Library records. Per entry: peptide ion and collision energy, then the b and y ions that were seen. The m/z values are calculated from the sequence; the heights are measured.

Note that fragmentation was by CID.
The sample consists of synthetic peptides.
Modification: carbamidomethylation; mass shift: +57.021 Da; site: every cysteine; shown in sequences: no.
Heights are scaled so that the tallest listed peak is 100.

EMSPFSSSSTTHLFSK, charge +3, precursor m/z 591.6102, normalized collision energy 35
713.354|100 [y13++]
756.870|46 [y14++]
547.777|21 [y10++]
664.828|18 [y12++]
504.261|14 [y9++]
381.213|2 [y3]
417.229|2 [y7++]
732.404|2 [y6]
833.452|1 [y7]
920.484|1 [y8]
261.090|1 [b2]
631.356|1 [y5]
1007.516|1 [y9]
494.297|1 [y4]
234.145|1 [y2]
348.122|1 [b3]
366.706|1 [y6++]
822.390|1 [y15++]
316.182|1 [y5++]
640.267|1 [b12++]
679.276|1 [b6]
1094.548|1 [y10]
813.859|1 [b15++]
770.343|1 [b14++]
460.745|1 [y8++]
592.244|1 [b5]
766.308|1 [b7]
445.175|1 [b4]
1181.580|1 [y11]
696.809|1 [b13++]
591.293|1 [y11++]
1279.526|1 [b12]

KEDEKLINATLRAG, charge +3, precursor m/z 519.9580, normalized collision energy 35
715.386|100 [y13++]
702.389|41 [y7]
706.399|37 [b12++]
588.346|28 [y6]
650.865|21 [y12++]
502.214|21 [b4]
593.351|20 [y11++]
428.742|14 [b7++]
416.262|14 [y4]
630.309|10 [b5]
815.473|9 [y8]
373.172|7 [b3]
743.393|6 [b6]
303.178|5 [y3]
372.200|4 [b6++]
928.557|4 [y9]
464.782|4 [y9++]
408.240|3 [y8++]
856.477|3 [b7]
528.830|3 [y10++]
258.145|3 [b2]
351.698|2 [y7++]
628.348|2 [b11++]
517.309|2 [y5]
259.158|1 [y5++]
571.806|1 [b10++]
187.090|1 [b3++]
315.658|1 [b5++]
294.677|1 [y6++]
1056.652|1 [y10]
147.076|1 [y2]

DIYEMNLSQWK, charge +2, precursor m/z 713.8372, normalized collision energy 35
599.782|100 [y9++]
548.283|92 [y4]
879.392|66 [b7]
906.450|51 [y7]
775.410|43 [y6]
333.192|40 [y2]
1198.556|35 [y9]
1035.493|33 [y8]
1094.482|31 [b9]
461.251|25 [y3]
521.224|24 [b4]
1280.562|23 [b10]
966.424|21 [b8]
661.367|20 [y5]
652.265|18 [b5]
392.182|11 [b3]
766.308|10 [b6]
656.324|5 [y10++]
229.118|5 [b2]
331.187|3 [y5++]
453.729|2 [y7++]
518.250|1 [y8++]
388.208|1 [y6++]
1311.640|1 [y10]

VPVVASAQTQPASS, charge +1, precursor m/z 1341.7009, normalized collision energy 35
981.536|100 [b10]
752.430|12 [b8]
1236.658|12 [b13]
1149.626|8 [b12]
853.478|7 [b9]
624.372|4 [b7]
947.443|4 [y10]
718.337|3 [y7]
876.406|3 [y9]
1078.589|2 [b11]
1046.511|2 [y11]
466.302|2 [b5]
789.374|2 [y8]
489.230|1 [y5]
1242.632|1 [y13]
590.278|1 [y6]
553.334|1 [b6]
395.265|1 [b4]
1145.580|1 [y12]

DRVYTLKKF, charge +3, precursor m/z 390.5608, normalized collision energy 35
502.798|100 [b8++]
535.360|77 [y4]
371.204|61 [b3]
534.267|55 [b4]
422.276|40 [y3]
166.086|33 [y1]
636.408|29 [y5]
136.571|24 [b2++]
635.315|24 [b5]
294.181|23 [y2]
876.494|21 [b7]
748.399|15 [b6]
272.135|15 [b2]
268.184|13 [y4++]
318.161|12 [b5++]
449.773|8 [y7++]
147.594|6 [y2++]
438.751|6 [b7++]
400.239|5 [y6++]
374.703|5 [b6++]
186.106|3 [b3++]
211.642|1 [y3++]
799.471|1 [y6]
527.824|1 [y8++]
898.540|1 [y7]

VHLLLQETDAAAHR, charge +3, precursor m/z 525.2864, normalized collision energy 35
669.362|100 [y12++]
612.820|38 [y11++]
237.135|32 [b2]
499.736|29 [y9++]
454.252|26 [y4]
640.316|21 [y6]
556.278|19 [y10++]
350.219|18 [b3]
383.215|16 [y3]
704.445|13 [b6]
576.387|12 [b5]
741.364|12 [y7]
463.303|10 [b4]
371.186|10 [y7++]
833.488|10 [b7]
312.178|8 [y2]
560.803|8 [b10++]
263.148|7 [y5++]
870.406|7 [y8]
700.370|7 [b13++]
417.248|6 [b7++]
175.119|5 [y1]
467.771|5 [b8++]
320.662|4 [y6++]
596.322|4 [b11++]
737.892|4 [y13++]
435.707|4 [y8++]
1049.563|4 [b9]
352.726|3 [b6++]
934.536|2 [b8]
998.465|2 [y9]
288.697|1 [b5++]
1120.600|1 [b10]
192.111|1 [y3++]
1262.674|1 [b12]
1111.549|1 [y10]
156.593|1 [y2++]
525.285|1 [b9++]
525.289|1 [y5]
232.155|1 [b4++]
1191.637|1 [b11]

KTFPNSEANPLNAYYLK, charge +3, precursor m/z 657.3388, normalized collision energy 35
491.274|100 [y8++]
771.404|63 [y6]
981.540|42 [y8]
600.306|34 [b11++]
586.324|34 [y4]
989.469|31 [b9]
543.764|26 [b10++]
495.238|20 [b9++]
648.335|18 [y11++]
692.846|14 [b13++]
548.295|14 [y9++]
797.399|14 [y14++]
875.426|12 [b8]
912.452|10 [b16++]
377.218|10 [b3]
804.389|10 [b7]
884.488|9 [y7]
583.814|8 [y10++]
423.260|7 [y3]
438.217|7 [b8++]
774.378|6 [b14++]
855.910|6 [b15++]
1095.583|6 [y9]
588.314|5 [b5]
870.933|4 [y15++]
442.747|2 [y7++]
675.346|2 [b6]
386.205|2 [y6++]
1166.620|2 [y10]
921.457|2 [y16++]
260.197|2 [y2]
230.150|2 [b2]
402.698|2 [b7++]
474.271|2 [b4]
691.851|2 [y12++]
748.873|2 [y13++]
329.184|1 [y5++]
212.134|1 [y3++]
338.177|1 [b6++]
1086.521|1 [b10]
1199.605|1 [b11]
1313.648|1 [b12]
1384.686|1 [b13]
189.113|1 [b3++]

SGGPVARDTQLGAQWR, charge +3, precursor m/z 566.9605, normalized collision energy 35
617.315|100 [y5]
541.783|75 [b11++]
730.399|34 [y6]
485.241|33 [b10++]
560.294|30 [y4]
749.400|18 [y13++]
651.339|17 [y11++]
615.821|15 [y10++]
489.257|14 [y3]
777.910|13 [y14++]
365.703|13 [y6++]
605.812|11 [b13++]
969.475|10 [b10]
669.842|8 [b14++]
469.241|7 [b6]
429.733|7 [y7++]
361.198|7 [y2]
700.873|6 [y12++]
740.369|6 [b8]
421.212|6 [b9++]
762.881|6 [b15++]
480.257|5 [y8++]
841.416|5 [b9]
398.203|3 [b5]
858.458|3 [y7]
537.770|3 [y9++]
806.421|2 [y15++]
625.342|2 [b7]
202.082|1 [b3]
245.132|1 [y3++]
309.161|1 [y5++]
1082.559|1 [b11]
175.119|1 [y1]
959.506|1 [y8]
299.135|1 [b4]
313.174|1 [b7++]
1139.580|1 [b12]
1074.533|1 [y9]
280.651|1 [y4++]
181.103|1 [y2++]
1210.617|1 [b13]
1338.676|1 [b14]

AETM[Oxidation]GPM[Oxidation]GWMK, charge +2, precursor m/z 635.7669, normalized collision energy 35
535.727|100 [y9++]
603.244|98 [b6]
822.364|42 [y7]
521.254|15 [y4]
1124.421|14 [b10]
765.342|13 [y6]
278.153|12 [y2]
1070.447|11 [y9]
485.203|11 [y8++]
993.380|10 [b9]
969.399|10 [y8]
750.280|6 [b7]
449.170|6 [b4]
506.192|6 [b5]
600.248|6 [y10++]
464.233|4 [y3]
302.135|4 [b3]
807.301|3 [b8]
201.087|3 [b2]
668.289|2 [y5]
383.175|1 [y6++]
411.685|1 [y7++]

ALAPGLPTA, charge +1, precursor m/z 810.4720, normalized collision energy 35
555.314|100 [y6]
523.324|55 [b6]
626.351|17 [y7]
288.155|8 [y3]
721.424|4 [b8]
410.240|3 [b5]
401.239|1 [y4]
620.377|1 [b7]
353.218|1 [b4]
739.435|1 [y8]
458.261|1 [y5]
256.166|1 [b3]

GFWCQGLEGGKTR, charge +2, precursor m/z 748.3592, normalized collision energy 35
646.314|100 [y11++]
817.453|85 [y8]
518.305|68 [y5]
945.511|52 [y9]
647.347|49 [y6]
1105.542|49 [y10]
553.275|36 [y10++]
760.431|21 [y7]
551.207|19 [b4]
679.266|18 [b5]
1220.552|14 [b11]
978.414|14 [b8]
1321.599|13 [b12]
461.283|11 [y4]
849.371|10 [b7]
391.176|9 [b3]
736.287|7 [b6]
661.303|5 [b12++]
276.167|5 [y2]
1291.621|5 [y11]
324.177|4 [y6++]
404.262|4 [y3]
473.259|3 [y9++]
1035.435|3 [b9]
1092.457|3 [b10]
409.230|2 [y8++]

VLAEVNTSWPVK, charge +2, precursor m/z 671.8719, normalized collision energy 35
1130.584|100 [y10]
831.436|84 [y7]
343.234|71 [y3]
930.504|59 [y8]
529.313|57 [y4]
1000.510|56 [b9]
565.796|40 [y10++]
1059.547|34 [y9]
717.393|30 [y6]
512.308|28 [b5]
814.430|27 [b8]
616.345|25 [y5]
413.239|23 [b4]
1196.631|20 [b11]
622.338|19 [y11++]
213.160|15 [b2]
626.351|15 [b6]
284.197|10 [b3]
530.277|9 [y9++]
727.398|8 [b7]
465.756|4 [y8++]
1097.563|3 [b10]
246.181|3 [y2]
1243.668|1 [y11]
359.200|1 [y6++]
416.222|1 [y7++]